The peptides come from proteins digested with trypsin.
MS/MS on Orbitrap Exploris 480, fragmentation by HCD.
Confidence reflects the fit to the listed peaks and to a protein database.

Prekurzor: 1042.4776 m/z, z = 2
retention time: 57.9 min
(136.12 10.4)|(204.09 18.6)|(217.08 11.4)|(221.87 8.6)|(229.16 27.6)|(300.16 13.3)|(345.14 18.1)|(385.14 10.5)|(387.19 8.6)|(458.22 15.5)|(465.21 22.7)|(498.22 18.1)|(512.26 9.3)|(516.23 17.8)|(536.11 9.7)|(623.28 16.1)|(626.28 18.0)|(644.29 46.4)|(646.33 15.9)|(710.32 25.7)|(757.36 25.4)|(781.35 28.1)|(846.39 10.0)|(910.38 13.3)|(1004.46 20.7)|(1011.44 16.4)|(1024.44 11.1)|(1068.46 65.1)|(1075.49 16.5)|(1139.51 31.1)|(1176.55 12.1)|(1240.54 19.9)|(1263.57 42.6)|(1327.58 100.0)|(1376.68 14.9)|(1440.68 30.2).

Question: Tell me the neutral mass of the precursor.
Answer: Neutral mass: 2082.941 Da; formula: (m/z − 1.00728) × 2.

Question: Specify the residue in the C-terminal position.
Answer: It is lysine (K).

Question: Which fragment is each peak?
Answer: y(4) (465.21), y(6) (623.28), y(7) (710.32), y(8) (781.35), y(9) (910.38), y(10) (1011.44), y(11) (1068.46), y(12) (1139.51), y(13) (1240.54), y(14) (1327.58), y(15) (1440.68), b(3) (300.16), b(4) (387.19), b(5) (516.23), b(6) (644.29), b(7) (757.36), y(9)-CH4SO (846.39), y(11)-CH4SO (1004.46), y(12)-CH4SO (1075.49), y(13)-CH4SO (1176.55), y(14)-CH4SO (1263.57), b(5)-H2O (498.22), b(6)-H2O (626.28), int(LSEQ) (458.22)

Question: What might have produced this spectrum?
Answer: ADLSEQISTAGTEASGTGNM[Oxidation]K (0.99)

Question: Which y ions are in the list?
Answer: y4, y6, y7, y8, y9, y10, y11, y12, y13, y14 and y15.

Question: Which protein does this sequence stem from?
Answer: Glycogen phosphorylase, muscle form (PYGM, P00489, Oryctolagus cuniculus), residues 661 to 681; it is shared, with other genes numbering 3.

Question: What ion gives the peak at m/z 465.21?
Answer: You are looking at y(4) at m/z 465.21, which corresponds to the last 4 residues (GNMK), charge 1+.